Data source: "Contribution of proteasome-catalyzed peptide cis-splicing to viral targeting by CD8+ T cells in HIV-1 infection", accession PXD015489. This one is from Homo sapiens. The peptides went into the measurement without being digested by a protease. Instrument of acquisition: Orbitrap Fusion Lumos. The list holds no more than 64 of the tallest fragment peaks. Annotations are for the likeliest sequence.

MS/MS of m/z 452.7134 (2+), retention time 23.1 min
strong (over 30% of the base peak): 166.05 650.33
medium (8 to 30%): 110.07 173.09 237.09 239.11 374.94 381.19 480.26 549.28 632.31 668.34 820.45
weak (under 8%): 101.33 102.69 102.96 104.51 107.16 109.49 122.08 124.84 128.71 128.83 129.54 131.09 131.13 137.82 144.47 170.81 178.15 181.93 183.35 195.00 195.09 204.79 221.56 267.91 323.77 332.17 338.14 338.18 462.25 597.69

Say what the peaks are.
110.07 is Imm-H, 166.05 is y(1), 173.09 is y(2)-CH4SO, 237.09 is y(2), 239.11 is b(2), 338.14 is y(3), 381.19 is b(4), 462.25 is b(5)-H2O, 480.26 is b(5), 549.28 is b(6)-H2O, 650.33 is b(7)-H2O, 668.34 is b(7)

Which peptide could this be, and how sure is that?
HTAAVSTAM(+15.99)
Confidence: 99%
Also possible: none

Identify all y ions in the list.
y1, y2 and y3.

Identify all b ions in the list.
b2, b4, b5 and b7.